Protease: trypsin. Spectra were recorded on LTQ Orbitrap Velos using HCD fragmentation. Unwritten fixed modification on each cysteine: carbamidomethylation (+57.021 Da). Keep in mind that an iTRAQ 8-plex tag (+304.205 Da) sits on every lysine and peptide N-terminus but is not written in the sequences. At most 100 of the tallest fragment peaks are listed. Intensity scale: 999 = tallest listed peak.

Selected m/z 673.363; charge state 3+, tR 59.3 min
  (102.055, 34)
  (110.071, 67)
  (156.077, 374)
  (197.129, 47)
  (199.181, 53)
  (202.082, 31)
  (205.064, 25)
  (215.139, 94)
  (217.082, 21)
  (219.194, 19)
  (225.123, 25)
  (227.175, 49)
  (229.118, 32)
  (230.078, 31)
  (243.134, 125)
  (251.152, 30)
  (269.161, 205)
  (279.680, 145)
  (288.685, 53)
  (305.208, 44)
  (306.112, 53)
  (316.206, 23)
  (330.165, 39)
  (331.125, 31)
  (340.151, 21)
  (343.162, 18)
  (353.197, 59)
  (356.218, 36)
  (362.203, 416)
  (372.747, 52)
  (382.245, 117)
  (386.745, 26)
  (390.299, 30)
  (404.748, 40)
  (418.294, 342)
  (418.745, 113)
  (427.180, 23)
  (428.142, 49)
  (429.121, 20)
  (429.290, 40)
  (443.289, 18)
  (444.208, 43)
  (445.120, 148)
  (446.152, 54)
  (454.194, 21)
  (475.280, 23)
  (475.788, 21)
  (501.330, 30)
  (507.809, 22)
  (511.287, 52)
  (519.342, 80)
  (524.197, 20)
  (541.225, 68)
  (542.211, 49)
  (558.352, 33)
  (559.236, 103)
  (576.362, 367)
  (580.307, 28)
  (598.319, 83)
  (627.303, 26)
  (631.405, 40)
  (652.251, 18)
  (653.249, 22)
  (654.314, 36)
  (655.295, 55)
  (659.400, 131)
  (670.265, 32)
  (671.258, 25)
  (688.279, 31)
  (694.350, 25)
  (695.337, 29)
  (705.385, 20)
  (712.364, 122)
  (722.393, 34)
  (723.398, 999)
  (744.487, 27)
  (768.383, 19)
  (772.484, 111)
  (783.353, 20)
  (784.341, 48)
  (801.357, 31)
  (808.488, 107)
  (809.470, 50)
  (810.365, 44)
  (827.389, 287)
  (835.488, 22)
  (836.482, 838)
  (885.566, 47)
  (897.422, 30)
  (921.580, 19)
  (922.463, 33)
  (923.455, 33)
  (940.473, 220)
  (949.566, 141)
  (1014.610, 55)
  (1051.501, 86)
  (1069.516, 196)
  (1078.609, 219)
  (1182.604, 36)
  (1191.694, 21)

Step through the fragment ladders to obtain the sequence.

The precursor appears at m/z 673.363 with charge 3+; its neutral mass is 2017.067 Da.

y ions read from the C-terminal end; the starting point is water plus a proton (19.018):
y1 156.077: +137.059 = H
y2 269.161: +113.084 = L/I
y3 382.245: +113.084 = L/I
y4 511.287: +129.042 = E
y5 598.319: +87.032 = S
y6 712.364: +114.045 = N
y7 827.389: +115.025 = D
y8 940.473: +113.084 = L/I
y9 1069.516: +129.043 = E
y10 1182.604: +113.088 = L/I
How far from the last y ion to MH+? 835.47 = residues left unassigned

We read the b series from the N-terminus, starting from a proton (1.007):
b1 418.294: +417.287 = L/I with the terminal +304.21
b2 519.342: +101.048 = T
b3 576.362: +57.020 = G
b4 723.398: +147.036 = M(+15.99)
b5 836.482: +113.084 = L/I
b6 949.566: +113.084 = L/I
b7 1078.609: +129.043 = E
b8 1191.694: +113.085 = L/I

The peptide comes out as ITGM[+15.9949]LLEIDNSELLH, calculated mass 2017.071 Da. The mass differences alone cannot distinguish L from I.

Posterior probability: 99%
Peaks accounted for: immonium E = 102.055, immonium H = 110.071, y1 = 156.077, int. LL-CO = 199.181, int. NS = 202.082, int. GM[+15.9949] = 205.064, int. LE-CO = 215.139, int. SE = 217.082, int. LE-H2O = 225.123, int. LL = 227.175, int. ID = 229.118, int. DN = 230.078, int. LE = 243.134, y2-H2O = 251.152, y2 = 269.161, intact tag = 305.208, int. TGM[+15.9949] = 306.112, int. SEL = 330.165, int. NSE = 331.125, int. IDN = 343.162, int. LLE = 356.218, y3 = 382.245, a1 = 390.299, b1 = 418.294, int. NSEL = 444.208, int. DNSE = 446.152, b2-H2O = 501.330, y4 = 511.287, b2 = 519.342, b3-H2O = 558.352, b3 = 576.362, y5-H2O = 580.307, y5 = 598.319, b4-CH4SO = 659.400, y6-H2O = 694.350, y6-NH3 = 695.337, b4-H2O = 705.385, y6 = 712.364, b4 = 723.398, b5-CH4SO = 772.484, a5 = 808.488, y7-NH3 = 810.365, y7 = 827.389, b5 = 836.482, b6-CH4SO = 885.566, a6 = 921.580, y8-H2O = 922.463, y8-NH3 = 923.455, y8 = 940.473, b6 = 949.566, b7-CH4SO = 1014.610, y9-H2O = 1051.501, y9 = 1069.516, b7 = 1078.609, y10 = 1182.604, b8 = 1191.694